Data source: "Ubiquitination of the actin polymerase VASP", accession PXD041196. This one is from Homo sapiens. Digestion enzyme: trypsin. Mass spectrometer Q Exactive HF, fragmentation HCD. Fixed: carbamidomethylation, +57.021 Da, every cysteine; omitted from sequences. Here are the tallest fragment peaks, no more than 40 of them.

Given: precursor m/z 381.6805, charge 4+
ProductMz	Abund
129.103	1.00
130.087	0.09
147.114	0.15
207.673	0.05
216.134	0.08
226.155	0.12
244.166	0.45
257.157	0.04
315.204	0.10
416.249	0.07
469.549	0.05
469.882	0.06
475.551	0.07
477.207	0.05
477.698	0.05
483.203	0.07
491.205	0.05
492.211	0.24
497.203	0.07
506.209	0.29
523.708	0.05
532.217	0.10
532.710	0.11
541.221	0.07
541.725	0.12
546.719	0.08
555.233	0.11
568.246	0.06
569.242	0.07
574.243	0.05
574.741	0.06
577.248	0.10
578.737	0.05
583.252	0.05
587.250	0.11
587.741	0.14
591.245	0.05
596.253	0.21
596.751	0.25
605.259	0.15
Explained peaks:
147.11 → y1
244.17 → y2
416.25 → y4
257.16 → y5 2+
475.55 → y14 3+
315.20 → b3
477.70 → b9 2+
506.21 → b10 2+
605.26 → b12 2+
129.10 → y1-H2O
130.09 → y1-NH3
226.16 → y2-H2O
532.71 → y11-NH3 2+
497.20 → b10-H2O 2+
596.25 → b12-H2O 2+
596.75 → b12-NH3 2+
216.13 → internal-SK
Best match: VSKQEEASGGPTAPK with a calcium ion in place of two protons (+37.947 Da) (unlocalised) (confidence 0.90)
Source protein: Vasodilator-stimulated phosphoprotein (VASP, P50552)
Organism: Homo sapiens
Observed mass: 1522.693 Da